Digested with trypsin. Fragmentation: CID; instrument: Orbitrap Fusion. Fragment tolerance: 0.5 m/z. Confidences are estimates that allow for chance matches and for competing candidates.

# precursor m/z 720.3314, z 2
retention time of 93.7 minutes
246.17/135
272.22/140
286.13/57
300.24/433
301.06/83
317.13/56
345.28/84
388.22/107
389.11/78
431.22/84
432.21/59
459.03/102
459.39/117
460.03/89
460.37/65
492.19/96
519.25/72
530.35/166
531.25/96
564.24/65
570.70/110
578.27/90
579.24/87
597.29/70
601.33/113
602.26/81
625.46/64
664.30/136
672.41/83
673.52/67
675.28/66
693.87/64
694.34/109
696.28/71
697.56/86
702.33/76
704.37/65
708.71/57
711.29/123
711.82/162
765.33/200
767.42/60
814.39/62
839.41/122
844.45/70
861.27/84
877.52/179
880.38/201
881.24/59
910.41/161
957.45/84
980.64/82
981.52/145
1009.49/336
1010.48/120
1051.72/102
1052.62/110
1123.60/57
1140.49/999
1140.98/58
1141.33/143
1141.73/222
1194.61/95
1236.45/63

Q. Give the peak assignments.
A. {"1140.49": "y10", "300.24": "b2", "1009.49": "y9", "880.38": "y8", "765.33": "y7", "272.22": "a2", "246.17": "y2", "711.29": "p-18^2+", "1010.48": "y9 13C", "570.70": "y10^2+", "694.34": "y6", "492.19": "y4", "1194.61": "b10", "345.28": "y3", "861.27": "b7", "431.22": "b3", "675.28": "b5", "881.24": "y8 13C", "1123.60": "y10-17"}

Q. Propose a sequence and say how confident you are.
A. IWMEDADSFVAR
Conf.: 99%